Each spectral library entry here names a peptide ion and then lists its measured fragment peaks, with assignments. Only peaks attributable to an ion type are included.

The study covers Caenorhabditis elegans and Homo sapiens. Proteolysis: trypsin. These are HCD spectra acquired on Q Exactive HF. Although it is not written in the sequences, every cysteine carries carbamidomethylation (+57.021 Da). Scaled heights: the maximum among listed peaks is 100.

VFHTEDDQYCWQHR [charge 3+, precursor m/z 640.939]
<peaks>
    136.075/100 = imm. Y
    175.118/73 = y_1
    626.312/36 = y_4
    786.341/33 = y_5
    440.236/22 = y_3
    312.176/21 = y_2
    159.091/17 = imm. W
    133.042/16 = imm. C(cam)
    949.417/15 = y_6
    384.201/12 = b_3
    219.150/11 = a_2
    158.093/10 = y_1-NH3
</peaks>
Probability correct: 0.99

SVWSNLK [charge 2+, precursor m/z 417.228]
<peaks>
    159.112/100 = a_2
    86.096/47 = imm. L/I
    72.081/32 = imm. V
    87.055/14 = imm. N
    84.081/12 = imm. K-NH3
    147.112/12 = y_1
    159.091/11 = imm. W
    187.107/10 = b_2
    129.102/10 = y_1-H2O
    461.269/8 = y_4
    130.086/6 = y_1-NH3
    388.160/6 = internal WSN
    647.350/6 = y_5
    260.198/6 = y_2
    60.044/5 = a_1
    374.238/4 = y_3
    202.082/3 = internal SN
    274.118/2 = internal WS
    370.149/2 = internal WSN-H2O
</peaks>
Probability correct: 0.99

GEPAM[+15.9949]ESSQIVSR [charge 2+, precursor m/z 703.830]
<peaks>
    169.096/100 = internal PA
    776.428/91 = y_7
    141.102/88 = internal PA-CO
    905.468/73 = y_8
    988.501/63 = y_9-CH4SO
    1052.509/61 = y_9
    316.132/55 = internal PAM[+15.9949]
    610.798/46 = y_11²⁺
    262.150/45 = y_2
    175.118/45 = y_1
    689.393/38 = y_6
    361.216/34 = y_3
    1123.549/34 = y_10
    1059.549/26 = y_10-CH4SO
    578.803/26 = y_11-CH4SO²⁺
    159.076/23 = a_2
</peaks>
Probability correct: 0.99

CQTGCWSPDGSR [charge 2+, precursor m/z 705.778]
<peaks>
    319.172/100 = y_3
    133.043/72 = a_1
    159.091/71 = imm. W
    1122.461/70 = y_10
    531.248/68 = y_5
    289.096/67 = b_2
    618.282/66 = y_6
    1021.412/60 = y_9
    804.363/43 = y_7
    175.119/38 = y_1
    390.144/27 = b_3
    272.069/27 = b_2-NH3
    964.396/24 = y_8
    430.140/10 = b_4-NH3
    271.087/9 = b_2-H2O
    514.224/8 = y_5-NH3
    274.119/7 = internal WS
    319.106/7 = internal TGC
    373.118/7 = b_3-NH3
    447.167/7 = b_4
    434.201/7 = y_4
    213.086/7 = internal PD
</peaks>
Probability correct: 0.99

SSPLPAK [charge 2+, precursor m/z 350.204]
<peaks>
    315.202/100 = y_3
    147.076/70 = a_2
    147.112/59 = y_1
    70.065/49 = imm. P
    129.102/45 = y_1-H2O
    86.096/42 = imm. L/I
    84.081/37 = imm. K-NH3
    183.149/34 = internal PL-CO
    130.086/31 = y_1-NH3
    175.071/29 = b_2
    167.081/27 = internal SP-H2O
    211.144/19 = internal PL
    60.044/17 = a_1
    218.149/12 = y_2
    169.097/10 = internal PA
    525.340/8 = y_5
    428.285/8 = y_4
    297.192/6 = y_3-H2O
    141.102/6 = internal PA-CO
    185.092/5 = internal SP
    200.139/3 = y_2-H2O
    101.107/3 = imm. K
    379.234/2 = internal PLPA
</peaks>
Probability correct: 0.98